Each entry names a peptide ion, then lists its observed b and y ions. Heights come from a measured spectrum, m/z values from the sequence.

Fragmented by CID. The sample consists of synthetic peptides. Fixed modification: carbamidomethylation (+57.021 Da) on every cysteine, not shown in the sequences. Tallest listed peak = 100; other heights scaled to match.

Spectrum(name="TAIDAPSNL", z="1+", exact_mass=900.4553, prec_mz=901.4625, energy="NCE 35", m_z=[770.368, 729.378, 656.325, 616.294, 569.293, 501.267, 472.240, 430.230], intensity=[14, 11, 3, 10, 2, 13, 6, 100], label=["b8", "y7", "b7", "y6", "b6", "y5", "b5", "y4"])

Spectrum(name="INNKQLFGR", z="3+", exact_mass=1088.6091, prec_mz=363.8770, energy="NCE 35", m_z=[711.415, 620.352, 598.331, 492.293, 488.770, 470.272, 458.256, 431.748, 429.745, 379.209, 374.727, 356.211, 342.177, 310.679, 299.669, 246.650, 235.640, 232.140, 228.134, 190.108, 175.119], intensity=[2, 2, 9, 15, 100, 8, 3, 43, 3, 47, 3, 38, 35, 2, 5, 7, 1, 16, 10, 6, 10], label=["b6", "y5", "b5", "y4", "y8²⁺", "b4", "b8²⁺", "y7²⁺", "b7²⁺", "y3", "y6²⁺", "b6²⁺", "b3", "y5²⁺", "b5²⁺", "y4²⁺", "b4²⁺", "y2", "b2", "y3²⁺", "y1"])

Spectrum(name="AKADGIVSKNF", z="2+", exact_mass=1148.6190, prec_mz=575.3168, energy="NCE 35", m_z=[984.547, 950.494, 879.457, 870.504, 764.430, 742.409, 707.409, 655.377, 594.325, 556.309, 539.798, 495.256, 492.777, 475.751, 443.225, 440.232, 435.756, 408.224, 386.203, 280.129, 271.176, 200.139, 166.086], intensity=[3, 48, 18, 52, 52, 15, 7, 45, 34, 37, 10, 42, 100, 4, 15, 1, 6, 10, 55, 18, 7, 21, 1], label=["b10", "y9", "y8", "b9", "y7", "b8", "y6", "b7", "y5", "b6", "y10²⁺", "y4", "b10²⁺", "y9²⁺", "b5", "y8²⁺", "b9²⁺", "y3", "b4", "y2", "b3", "b2", "y1"])

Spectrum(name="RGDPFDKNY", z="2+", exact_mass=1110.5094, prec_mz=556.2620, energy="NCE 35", m_z=[930.443, 816.400, 783.367, 688.305, 573.278, 539.246, 465.725, 426.210, 424.219, 408.704, 329.157, 296.124, 214.130, 213.608, 182.081], intensity=[3, 65, 70, 47, 18, 26, 32, 2, 12, 6, 100, 15, 2, 1, 4], label=["b8", "b7", "y6", "b6", "b5", "y4", "b8²⁺", "b4", "y3", "b7²⁺", "b3", "y2", "b2", "b4²⁺", "y1"])

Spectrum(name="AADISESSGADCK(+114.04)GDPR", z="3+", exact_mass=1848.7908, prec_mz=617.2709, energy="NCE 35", m_z=[1004.417, 961.416, 889.390, 854.366, 846.389, 818.353, 796.852, 789.820, 761.331, 740.310, 732.307, 703.796, 696.794, 686.358, 674.299, 632.273, 588.757, 587.267, 545.241, 516.730, 481.211, 458.225, 444.220, 423.698, 387.199, 371.193, 343.683, 272.172, 258.108], intensity=[3, 1, 7, 58, 2, 7, 19, 76, 6, 100, 2, 6, 25, 1, 4, 12, 9, 8, 8, 4, 8, 7, 3, 2, 1, 12, 16, 80, 16], label=["b11", "y7", "b10", "y15²⁺", "y6", "b9", "y14²⁺", "b15²⁺", "b8", "y13²⁺", "b14²⁺", "b13²⁺", "y12²⁺", "y5", "b7", "y11²⁺", "y10²⁺", "b6", "y9²⁺", "y8²⁺", "y7²⁺", "b5", "y4", "y6²⁺", "y3", "b4", "y5²⁺", "y2", "b3"])

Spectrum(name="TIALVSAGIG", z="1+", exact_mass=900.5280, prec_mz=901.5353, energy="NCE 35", m_z=[826.503, 713.419, 656.398, 585.361, 498.329], intensity=[100, 22, 6, 2, 5], label=["b9", "b8", "b7", "b6", "b5"])

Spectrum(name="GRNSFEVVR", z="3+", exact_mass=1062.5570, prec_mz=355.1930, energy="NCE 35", m_z=[691.316, 562.273, 503.775, 502.298, 445.230, 425.725, 415.205, 395.696, 373.256, 368.703, 346.162, 328.173, 325.187, 281.640, 274.187, 251.653, 187.132, 175.119], intensity=[6, 11, 24, 100, 1, 1, 6, 27, 81, 3, 58, 12, 3, 75, 33, 8, 10, 13], label=["b6", "b5", "y8²⁺", "y4", "b8²⁺", "y7²⁺", "b4", "b7²⁺", "y3", "y6²⁺", "b6²⁺", "b3", "y5²⁺", "b5²⁺", "y2", "y4²⁺", "y3²⁺", "y1"])

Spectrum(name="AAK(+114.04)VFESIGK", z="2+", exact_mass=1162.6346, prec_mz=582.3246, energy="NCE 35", m_z=[1021.568, 1017.536, 960.515, 847.431, 779.430, 760.399, 680.361, 631.356, 546.806, 533.293, 511.287, 484.288, 404.250, 385.219, 317.218, 204.134], intensity=[5, 5, 19, 4, 87, 14, 62, 12, 15, 17, 100, 36, 24, 65, 4, 11], label=["y8", "b9", "b8", "b7", "y7", "b6", "y6", "b5", "y9²⁺", "y5", "y8²⁺", "b4", "y4", "b3", "y3", "y2"])

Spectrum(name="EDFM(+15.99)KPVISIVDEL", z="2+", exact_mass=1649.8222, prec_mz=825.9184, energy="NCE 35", m_z=[1406.760, 1390.692, 1275.665, 1259.692, 1176.597, 1112.656, 1063.513, 984.561, 976.481, 887.508, 863.397, 788.440, 764.328, 761.397, 760.371, 703.884, 695.850, 675.356, 667.276, 638.336, 630.349, 588.324, 556.832, 539.181, 532.260, 475.240, 392.145, 376.171, 261.145, 245.077], intensity=[3, 19, 55, 5, 63, 14, 22, 32, 97, 2, 22, 24, 6, 4, 100, 26, 32, 53, 10, 19, 8, 21, 2, 10, 4, 27, 1, 16, 3, 10], label=["y12", "b12", "b11", "y11", "b10", "y10", "b9", "y9", "b8", "y8", "b7", "y7", "b6", "y13²⁺", "b13²⁺", "y12²⁺", "b12²⁺", "y6", "b5", "b11²⁺", "y11²⁺", "y5", "y10²⁺", "b4", "b9²⁺", "y4", "b3", "y3", "y2", "b2"])

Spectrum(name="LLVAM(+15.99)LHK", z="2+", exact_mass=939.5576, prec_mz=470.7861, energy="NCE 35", m_z=[827.481, 794.459, 714.397, 657.400, 615.328, 544.316, 414.244, 397.281, 357.702, 326.244, 308.168, 284.172, 227.175, 147.113], intensity=[3, 18, 100, 3, 37, 9, 18, 8, 36, 9, 2, 5, 38, 4], label=["y7", "b7", "y6", "b6", "y5", "b5", "y7²⁺", "b4", "y6²⁺", "b3", "y5²⁺", "y2", "b2", "y1"])

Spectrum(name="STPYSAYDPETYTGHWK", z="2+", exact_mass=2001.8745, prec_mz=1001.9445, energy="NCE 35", m_z=[1670.697, 1554.686, 1467.654, 1396.617, 1233.553, 1118.526, 1111.458, 958.429, 928.892, 907.905, 892.431, 885.362, 835.852, 791.383, 777.847, 770.336, 734.331, 698.812, 628.320, 607.272, 527.273, 333.192], intensity=[3, 7, 8, 20, 24, 77, 2, 3, 2, 100, 6, 15, 2, 4, 6, 2, 7, 1, 5, 3, 3, 2], label=["b15", "y13", "y12", "y11", "y10", "y9", "b10", "y16²⁺", "b16²⁺", "y15²⁺", "y7", "b8", "b15²⁺", "y6", "y13²⁺", "b7", "y12²⁺", "y11²⁺", "y5", "b6", "y4", "y2"])

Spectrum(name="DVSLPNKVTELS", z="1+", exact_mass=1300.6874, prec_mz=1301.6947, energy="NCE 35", m_z=[1196.652, 1186.668, 1087.599, 1083.568, 1000.567, 954.525, 887.483, 853.478, 754.409, 676.388], intensity=[86, 52, 21, 67, 17, 19, 100, 83, 14, 10], label=["b11", "y11", "y10", "b10", "y9", "b9", "y8", "b8", "b7", "y6"])